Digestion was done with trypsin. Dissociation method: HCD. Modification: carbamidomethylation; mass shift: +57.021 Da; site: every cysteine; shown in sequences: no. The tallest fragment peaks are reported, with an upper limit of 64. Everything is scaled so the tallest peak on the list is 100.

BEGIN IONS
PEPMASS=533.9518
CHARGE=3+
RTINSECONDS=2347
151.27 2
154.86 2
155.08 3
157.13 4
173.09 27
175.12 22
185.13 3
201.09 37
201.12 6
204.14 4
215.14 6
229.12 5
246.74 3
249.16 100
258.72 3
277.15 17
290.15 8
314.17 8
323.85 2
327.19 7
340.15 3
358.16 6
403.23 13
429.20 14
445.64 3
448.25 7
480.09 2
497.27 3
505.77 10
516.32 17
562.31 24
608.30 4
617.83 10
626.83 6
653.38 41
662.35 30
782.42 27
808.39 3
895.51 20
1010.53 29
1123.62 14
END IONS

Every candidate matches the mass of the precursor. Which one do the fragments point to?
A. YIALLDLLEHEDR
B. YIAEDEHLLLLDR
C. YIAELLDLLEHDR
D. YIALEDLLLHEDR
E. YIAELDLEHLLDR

Candidate E: YIAELDLEHLLDR. Matches (b and y ions) = 5 for A, 9 for B, 10 for C, 10 for D and 16 for E.

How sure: 0.99
Fragment assignments: 157.13 = internal IA-28 | 173.09 = internal AE-28 | 175.12 = y1 | 185.13 = internal IA | 201.09 = internal AE | 201.12 = internal LD-28 | 229.12 = internal LD | 249.16 = a2 | 277.15 = b2 | 290.15 = y2 | 314.17 = internal IAE | 327.19 = y5^2 | 340.15 = internal ELD-18 | 358.16 = internal ELD | 403.23 = y3 | 429.20 = internal AELD | 448.25 = y7^2 | 505.77 = y8^2 | 516.32 = y4 | 562.31 = y9^2 | 617.83 = y10-18^2 | 626.83 = y10^2 | 653.38 = y5 | 662.35 = y11^2 | 782.42 = y6 | 895.51 = y7 | 1010.53 = y8 | 1123.62 = y9